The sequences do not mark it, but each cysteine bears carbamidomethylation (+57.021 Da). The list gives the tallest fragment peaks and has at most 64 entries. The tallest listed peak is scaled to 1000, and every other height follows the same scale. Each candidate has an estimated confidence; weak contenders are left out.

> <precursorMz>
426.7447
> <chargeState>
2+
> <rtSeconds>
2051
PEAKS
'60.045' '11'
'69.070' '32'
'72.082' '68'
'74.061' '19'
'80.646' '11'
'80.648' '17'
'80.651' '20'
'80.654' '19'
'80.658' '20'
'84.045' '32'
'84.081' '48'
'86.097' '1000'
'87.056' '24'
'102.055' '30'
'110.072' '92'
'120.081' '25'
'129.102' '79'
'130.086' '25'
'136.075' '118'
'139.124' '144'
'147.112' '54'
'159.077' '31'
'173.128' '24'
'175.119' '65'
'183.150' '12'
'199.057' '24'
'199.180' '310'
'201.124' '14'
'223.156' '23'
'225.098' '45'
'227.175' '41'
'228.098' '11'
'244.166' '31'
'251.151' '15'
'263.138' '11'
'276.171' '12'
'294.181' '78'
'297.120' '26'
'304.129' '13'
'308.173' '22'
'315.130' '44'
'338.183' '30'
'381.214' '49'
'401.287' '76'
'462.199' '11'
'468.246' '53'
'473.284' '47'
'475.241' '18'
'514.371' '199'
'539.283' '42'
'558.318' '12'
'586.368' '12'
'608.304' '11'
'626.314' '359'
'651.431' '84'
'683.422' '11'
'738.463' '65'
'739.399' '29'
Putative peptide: IISASSFK, 99%
PTMs: none; Formula: C39H65N9O12; Precursor mass error: -0.5 ppm; Explained intensity: 59%; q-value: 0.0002; Neutral mass: 851.475 Da
Explained peaks:
* 60.045 = imm S
* 84.081 = imm K-NH3
* 86.097 = imm L/I
* 120.081 = imm F
* 129.102 = y1-H2O
* 130.086 = y1-NH3
* 147.112 = y1
* 159.077 = internal SA
* 199.180 = a2
* 227.175 = b2
* 276.171 = y2-H2O
* 294.181 = y2
* 381.214 = y3
* 468.246 = y4
* 539.283 = y5
* 608.304 = y6-H2O
* 626.314 = y6
* 739.399 = y7
Likely co-fragmented peptide: ISHLLLR, charge 2, m/z 426.28; its peaks: y1 175.119, b2 201.124, b3 338.183, y3 401.287, y4 514.371, y5 651.431, y6 738.463

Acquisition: The origin of the sample is Schistosoma mansoni. Sample conditions: material: esophageal fragment; time: adult, 45 days after mouse infection. The sample was digested using trypsin.